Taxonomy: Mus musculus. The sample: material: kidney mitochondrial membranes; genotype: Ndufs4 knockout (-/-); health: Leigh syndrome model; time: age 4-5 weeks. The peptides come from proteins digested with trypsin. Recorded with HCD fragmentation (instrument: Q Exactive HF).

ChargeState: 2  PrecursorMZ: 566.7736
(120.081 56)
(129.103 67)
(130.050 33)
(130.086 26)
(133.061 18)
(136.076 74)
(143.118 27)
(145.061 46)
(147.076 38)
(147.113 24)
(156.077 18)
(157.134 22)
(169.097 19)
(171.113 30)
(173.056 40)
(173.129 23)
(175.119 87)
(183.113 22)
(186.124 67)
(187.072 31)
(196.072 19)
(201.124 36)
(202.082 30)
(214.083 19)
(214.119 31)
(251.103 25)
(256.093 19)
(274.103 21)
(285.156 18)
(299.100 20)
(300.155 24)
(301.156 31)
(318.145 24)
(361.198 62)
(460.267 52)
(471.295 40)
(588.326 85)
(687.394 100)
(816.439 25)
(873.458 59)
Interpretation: DGSGEVQVWR 99%
Elemental formula: C48H73N15O17
Bonds covered: 8 of 9
Protein's organism: Mus musculus
Peaks accounted for: 145.061 (a2+) | 173.056 (b2+) | 175.119 (y1+) | 202.082 (GSG internal) | 256.093 (SGE-H2O internal) | 274.103 (SGE internal) | 299.100 (b4-H2O+) | 361.198 (y2+) | 460.267 (y3+) | 588.326 (y4+) | 687.394 (y5+) | 816.439 (y6+) | 873.458 (y7+)